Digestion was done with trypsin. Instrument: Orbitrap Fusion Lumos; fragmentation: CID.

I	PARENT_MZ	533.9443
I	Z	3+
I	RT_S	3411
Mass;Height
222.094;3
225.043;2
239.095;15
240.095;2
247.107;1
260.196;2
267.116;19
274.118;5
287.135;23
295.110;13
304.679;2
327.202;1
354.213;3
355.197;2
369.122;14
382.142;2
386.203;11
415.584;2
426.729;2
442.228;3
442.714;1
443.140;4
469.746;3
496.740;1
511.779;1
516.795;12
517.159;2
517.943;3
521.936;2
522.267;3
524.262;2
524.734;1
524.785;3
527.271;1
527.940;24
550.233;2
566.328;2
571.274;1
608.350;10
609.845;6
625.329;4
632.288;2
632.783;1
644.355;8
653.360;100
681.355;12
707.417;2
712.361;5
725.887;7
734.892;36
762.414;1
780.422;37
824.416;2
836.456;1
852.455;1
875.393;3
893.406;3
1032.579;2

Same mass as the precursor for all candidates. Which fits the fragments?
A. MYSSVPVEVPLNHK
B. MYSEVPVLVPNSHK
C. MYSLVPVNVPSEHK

Option: A; peptide: MYSSVPVEVPLNHK. b and y ions matched to peaks: 14 for A, 6 for B and 5 for C.

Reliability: 99%
Labelled peaks: y(12)²⁺ at 653.360; y(13)²⁺ at 734.892; p-H2O³⁺ at 527.940; a(2) at 267.116; b(2) at 295.110; y(9)²⁺ at 516.795; y(5) at 608.350; y(12)-H2O²⁺ at 644.355; y(13)-H2O²⁺ at 725.887; y(11)²⁺ at 609.845; b(8)-H2O at 875.393; y(6)²⁺ at 354.213; b(8) at 893.406; y(9) at 1032.579; y(10)²⁺ at 566.328; b(3) at 382.142; y(6) at 707.417; b(5)-H2O at 550.233; y(5)²⁺ at 304.679; y(7) at 836.456